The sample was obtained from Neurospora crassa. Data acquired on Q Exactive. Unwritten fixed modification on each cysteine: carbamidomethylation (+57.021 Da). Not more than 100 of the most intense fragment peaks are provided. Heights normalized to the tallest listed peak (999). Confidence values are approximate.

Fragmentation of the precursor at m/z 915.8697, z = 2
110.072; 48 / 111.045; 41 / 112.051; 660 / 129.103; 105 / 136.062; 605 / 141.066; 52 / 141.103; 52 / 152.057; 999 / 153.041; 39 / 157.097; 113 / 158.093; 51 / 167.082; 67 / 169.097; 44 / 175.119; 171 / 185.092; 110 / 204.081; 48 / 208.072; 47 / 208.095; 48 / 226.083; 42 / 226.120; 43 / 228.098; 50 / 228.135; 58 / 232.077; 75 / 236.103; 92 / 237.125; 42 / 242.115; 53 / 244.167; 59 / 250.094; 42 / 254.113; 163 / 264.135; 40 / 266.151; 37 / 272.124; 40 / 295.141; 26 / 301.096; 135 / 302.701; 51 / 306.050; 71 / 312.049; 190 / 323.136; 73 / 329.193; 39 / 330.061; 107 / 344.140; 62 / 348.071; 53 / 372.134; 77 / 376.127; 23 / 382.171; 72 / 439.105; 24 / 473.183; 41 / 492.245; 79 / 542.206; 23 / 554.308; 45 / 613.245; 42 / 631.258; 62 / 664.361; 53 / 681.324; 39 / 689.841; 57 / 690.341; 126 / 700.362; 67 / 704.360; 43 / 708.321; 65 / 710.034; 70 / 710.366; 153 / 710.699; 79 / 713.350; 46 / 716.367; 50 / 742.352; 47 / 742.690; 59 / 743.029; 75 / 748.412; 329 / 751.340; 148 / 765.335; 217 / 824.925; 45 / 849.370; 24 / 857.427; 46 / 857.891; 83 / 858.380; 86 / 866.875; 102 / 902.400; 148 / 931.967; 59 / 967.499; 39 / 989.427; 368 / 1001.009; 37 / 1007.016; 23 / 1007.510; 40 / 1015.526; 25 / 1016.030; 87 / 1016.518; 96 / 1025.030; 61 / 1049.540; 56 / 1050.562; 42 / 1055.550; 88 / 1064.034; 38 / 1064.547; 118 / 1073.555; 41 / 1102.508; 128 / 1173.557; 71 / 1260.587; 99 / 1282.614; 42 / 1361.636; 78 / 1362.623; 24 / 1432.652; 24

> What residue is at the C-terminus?
Arginine [R].

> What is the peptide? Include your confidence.
CAS[Phospho]ATSAISHGSESTER
ID confidence: very strong
Also possible: none close

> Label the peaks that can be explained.
imm(H) at 110.072; y1-NH3 at 158.093; y1 at 175.119; a2 at 204.081; b2 at 232.077; b3-H3PO4 at 301.096; b4-H3PO4 at 372.134; b5-H3PO4 at 473.183; y4 at 492.245; b7-H3PO4 at 631.258; y13++ at 681.324; y6 at 708.321; y15-H3PO4++ at 751.340; y7 at 765.335; precursor-H3PO4++ at 866.875; y8 at 902.400; y9 at 989.427; y10 at 1102.508; y11 at 1173.557; y12 at 1260.587; y13 at 1361.636; y13 isotope at 1362.623; y14 at 1432.652

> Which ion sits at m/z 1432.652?
The peak at m/z 1432.652 is the ion y14, which here means the last 14 residues (ATSAISHGSESTER), charge 1+.